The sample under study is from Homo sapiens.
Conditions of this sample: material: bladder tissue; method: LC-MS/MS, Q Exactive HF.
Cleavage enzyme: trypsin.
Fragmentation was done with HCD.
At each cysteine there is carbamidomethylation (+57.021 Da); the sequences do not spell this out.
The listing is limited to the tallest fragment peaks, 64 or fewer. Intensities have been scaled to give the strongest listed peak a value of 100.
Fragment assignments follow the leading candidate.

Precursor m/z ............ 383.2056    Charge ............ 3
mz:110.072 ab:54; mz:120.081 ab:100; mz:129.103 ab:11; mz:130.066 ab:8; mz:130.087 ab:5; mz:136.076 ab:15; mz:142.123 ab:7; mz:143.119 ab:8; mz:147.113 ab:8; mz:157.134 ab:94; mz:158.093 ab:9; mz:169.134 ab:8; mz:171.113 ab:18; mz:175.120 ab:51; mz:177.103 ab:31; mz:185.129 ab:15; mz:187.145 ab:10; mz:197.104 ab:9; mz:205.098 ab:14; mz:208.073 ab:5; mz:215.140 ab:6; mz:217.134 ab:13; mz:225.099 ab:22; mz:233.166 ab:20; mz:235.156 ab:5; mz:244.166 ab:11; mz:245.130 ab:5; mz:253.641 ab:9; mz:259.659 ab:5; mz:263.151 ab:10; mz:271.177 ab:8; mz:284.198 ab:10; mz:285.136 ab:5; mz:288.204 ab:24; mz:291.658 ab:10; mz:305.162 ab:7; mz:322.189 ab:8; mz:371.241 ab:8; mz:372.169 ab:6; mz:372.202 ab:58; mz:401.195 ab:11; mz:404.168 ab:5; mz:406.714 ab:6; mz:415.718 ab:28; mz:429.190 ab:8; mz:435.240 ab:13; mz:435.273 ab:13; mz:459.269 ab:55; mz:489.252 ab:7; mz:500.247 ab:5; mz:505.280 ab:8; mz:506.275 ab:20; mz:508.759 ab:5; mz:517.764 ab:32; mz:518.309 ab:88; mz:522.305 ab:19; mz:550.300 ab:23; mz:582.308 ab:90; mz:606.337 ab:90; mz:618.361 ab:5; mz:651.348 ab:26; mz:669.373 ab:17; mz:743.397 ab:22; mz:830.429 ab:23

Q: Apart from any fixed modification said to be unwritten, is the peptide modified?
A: None.

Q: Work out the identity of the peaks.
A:
- y1 +R, 175.120
- y2 +I, 288.204
- y4 +GN, 459.269
- y5 +F, 606.337
- y6 +H, 743.397
- y6^2, 372.202
- y7 +S, 830.429
- y7^2, 415.718
- y8^2 +F, 489.252
- y9^2 +G, 517.764
- b2 +LG, 171.113
- y1-NH3, 158.093
- y2-NH3, 271.177
- y7-H2O^2, 406.714
- y9-H2O^2, 508.759
- a2, 143.119
- int GF-CO, 177.103
- int SH-CO, 197.104
- int GF, 205.098
- int SH, 225.099
- int HF, 285.136
- int FSH, 372.169
- int GFSH, 429.190
- H immonium, 110.072
- F immonium, 120.081

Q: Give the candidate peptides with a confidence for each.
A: LGFSHFGNIR
Chance of being right: 99%
Competing matches: nothing close

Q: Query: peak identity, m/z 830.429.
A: The signal at m/z 830.429 corresponds to y7, namely the last 7 residues (SHFGNIR), charge 1+.

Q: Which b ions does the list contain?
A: b2.

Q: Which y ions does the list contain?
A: y1, y2, y4, y5, y6, y7, y8 and y9.